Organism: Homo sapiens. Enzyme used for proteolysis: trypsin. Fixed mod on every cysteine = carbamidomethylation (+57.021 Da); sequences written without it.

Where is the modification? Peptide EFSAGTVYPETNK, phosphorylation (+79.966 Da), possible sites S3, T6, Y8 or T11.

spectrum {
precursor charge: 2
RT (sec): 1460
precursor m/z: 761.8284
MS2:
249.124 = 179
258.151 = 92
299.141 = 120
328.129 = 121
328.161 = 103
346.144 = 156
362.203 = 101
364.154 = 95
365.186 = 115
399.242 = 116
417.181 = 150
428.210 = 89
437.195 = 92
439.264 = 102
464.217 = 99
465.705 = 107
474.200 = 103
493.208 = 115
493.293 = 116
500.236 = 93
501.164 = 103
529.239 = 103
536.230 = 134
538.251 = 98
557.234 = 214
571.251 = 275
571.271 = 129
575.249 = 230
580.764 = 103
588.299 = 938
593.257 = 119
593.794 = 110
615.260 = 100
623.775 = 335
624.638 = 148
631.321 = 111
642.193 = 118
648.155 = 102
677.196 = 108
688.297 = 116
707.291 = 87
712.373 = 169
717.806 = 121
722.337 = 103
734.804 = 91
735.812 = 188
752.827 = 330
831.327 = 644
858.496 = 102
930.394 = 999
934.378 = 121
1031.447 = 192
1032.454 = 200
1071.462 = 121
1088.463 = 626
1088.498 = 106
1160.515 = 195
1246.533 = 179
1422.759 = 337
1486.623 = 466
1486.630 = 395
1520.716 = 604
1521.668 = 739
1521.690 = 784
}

Y8, not T6, is consistent with b6 at 593.257, y6 at 831.327 and y7 at 930.394. Putting the modification on Y8 matches y3 at 362.203 and y5 at 588.299; putting it on T11 does not. The observation of y6 at 831.327, y7 at 930.394 and y9 at 1088.463 is consistent with Y8 and inconsistent with S3. EFSAGTVY(ph)PETNK, with Y8 as the site.

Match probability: 99%
Annotation:
249.124	a2
346.144	b3-H2O
362.203	y3
364.154	b3
417.181	b4-H2O
465.705	y7++
474.200	b5-H2O
536.230	y9-NH3++
571.251	y10-H2O++
571.271	y5-NH3
575.249	b6-H2O
588.299	y5
593.257	b6
615.260	y11-NH3++
623.775	y11++
688.297	y12-H2O++
752.827	p-H2O++
831.327	y6
930.394	y7
1031.447	y8
1032.454	y8 isotope
1088.463	y9
1246.533	y11